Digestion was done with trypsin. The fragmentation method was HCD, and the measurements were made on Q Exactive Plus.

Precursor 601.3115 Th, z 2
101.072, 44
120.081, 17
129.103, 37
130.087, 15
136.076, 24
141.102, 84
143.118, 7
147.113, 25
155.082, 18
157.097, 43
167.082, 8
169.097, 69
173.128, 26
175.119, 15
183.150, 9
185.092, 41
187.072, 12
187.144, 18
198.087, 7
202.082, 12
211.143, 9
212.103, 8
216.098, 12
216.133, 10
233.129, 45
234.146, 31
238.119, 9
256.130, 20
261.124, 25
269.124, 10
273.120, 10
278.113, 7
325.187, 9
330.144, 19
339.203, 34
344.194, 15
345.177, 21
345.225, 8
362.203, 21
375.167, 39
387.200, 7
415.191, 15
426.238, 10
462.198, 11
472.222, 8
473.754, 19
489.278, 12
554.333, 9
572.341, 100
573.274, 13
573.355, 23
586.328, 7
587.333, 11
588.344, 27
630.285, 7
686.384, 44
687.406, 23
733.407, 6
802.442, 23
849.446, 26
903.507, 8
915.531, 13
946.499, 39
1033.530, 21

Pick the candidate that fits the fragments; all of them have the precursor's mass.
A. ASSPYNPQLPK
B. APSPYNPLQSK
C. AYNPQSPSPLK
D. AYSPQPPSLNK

The answer is B, APSPYNPLQSK. Tally of matched b and y ions: 1 for A, 12 for B, 1 for C and 1 for D.

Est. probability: 99%
Identified fragments:
m/z 147.113: y1
m/z 234.146: y2
m/z 362.203: y3
m/z 572.341: y5
m/z 686.384: y6
m/z 849.446: y7
m/z 946.499: y8
m/z 473.754: y8^2
m/z 1033.530: y9
m/z 169.097: b2
m/z 256.130: b3
m/z 630.285: b6
m/z 129.103: y1-H2O
m/z 130.087: y1-NH3
m/z 216.133: y2-H2O
m/z 344.194: y3-H2O
m/z 345.177: y3-NH3
m/z 554.333: y5-H2O
m/z 238.119: b3-H2O
m/z 141.102: a2
m/z 157.097: int. PS-CO
m/z 167.082: int. PS-H2O
m/z 183.150: int. PL-CO
m/z 185.092: int. PS
m/z 198.087: int. QS-H2O
m/z 211.143: int. PL
m/z 212.103: int. NP
m/z 216.098: int. QS
m/z 233.129: int. PY-CO
m/z 261.124: int. PY
m/z 278.113: int. YN
m/z 325.187: int. NPL
m/z 339.203: int. PLQ
m/z 375.167: int. PYN
m/z 426.238: int. PLQS
m/z 462.198: int. SPYN
m/z 472.222: int. PYNP
m/z 101.072: imm. Q
m/z 136.076: imm. Y